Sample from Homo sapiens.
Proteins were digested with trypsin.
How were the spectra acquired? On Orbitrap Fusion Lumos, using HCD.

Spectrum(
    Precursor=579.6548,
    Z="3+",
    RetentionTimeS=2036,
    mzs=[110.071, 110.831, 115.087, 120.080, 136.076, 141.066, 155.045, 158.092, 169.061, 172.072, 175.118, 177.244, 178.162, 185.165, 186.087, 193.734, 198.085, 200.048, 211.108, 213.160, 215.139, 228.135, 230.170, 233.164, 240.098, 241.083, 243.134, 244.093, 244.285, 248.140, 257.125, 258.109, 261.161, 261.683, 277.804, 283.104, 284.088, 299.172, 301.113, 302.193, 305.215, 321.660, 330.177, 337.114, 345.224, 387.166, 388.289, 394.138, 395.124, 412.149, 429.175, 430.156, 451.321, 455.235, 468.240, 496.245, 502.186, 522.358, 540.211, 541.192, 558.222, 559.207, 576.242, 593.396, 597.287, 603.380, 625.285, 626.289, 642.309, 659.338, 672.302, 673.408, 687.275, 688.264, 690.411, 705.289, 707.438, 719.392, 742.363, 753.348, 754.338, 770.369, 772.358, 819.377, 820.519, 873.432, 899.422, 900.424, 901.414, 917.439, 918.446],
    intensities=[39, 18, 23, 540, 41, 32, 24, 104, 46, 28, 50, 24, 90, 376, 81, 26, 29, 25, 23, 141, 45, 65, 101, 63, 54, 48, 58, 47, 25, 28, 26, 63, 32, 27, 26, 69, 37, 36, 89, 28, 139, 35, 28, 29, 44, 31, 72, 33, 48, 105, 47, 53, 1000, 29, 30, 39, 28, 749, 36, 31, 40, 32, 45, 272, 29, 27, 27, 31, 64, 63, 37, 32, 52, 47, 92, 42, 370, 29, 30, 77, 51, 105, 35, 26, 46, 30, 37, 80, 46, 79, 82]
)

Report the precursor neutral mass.
1735.943 Da = 3 × (m/z − 1.00728).

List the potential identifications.
1. VLEGNEQFINAAK[TMTpro] [0.99]

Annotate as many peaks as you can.
m/z 451.321: y1
m/z 522.358: y2
m/z 120.080: imm(F)
m/z 185.165: a2
m/z 707.438: y4
m/z 593.396: y3
m/z 213.160: b2
m/z 305.215: intact tag
m/z 770.369: b7
m/z 158.092: internal-NA-28
m/z 690.411: y4-17
m/z 301.113: internal-EGN
m/z 918.446: b8 isotope
m/z 186.087: internal-NA
m/z 917.439: b8
m/z 753.348: b7-17
m/z 283.104: internal-EGN-18
m/z 228.135: internal-IN
m/z 642.309: b6
m/z 258.109: internal-EQ
m/z 233.164: internal-FI-28
m/z 243.134: internal-LE
m/z 240.098: internal-EQ-18
m/z 430.156: internal-EGNE
m/z 429.175: internal-GNEQ
m/z 244.093: internal-NE
m/z 820.519: y5
m/z 215.139: internal-LE-28
m/z 496.245: b5-17
m/z 899.422: b8-18
m/z 299.172: internal-INA
m/z 261.161: internal-FI
m/z 172.072: internal-GN
m/z 261.683: y2^2
m/z 625.285: b6-17
m/z 257.125: internal-NAA

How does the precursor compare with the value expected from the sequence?
Against the calculated m/z of 579.6549, the error is -0.2 ppm.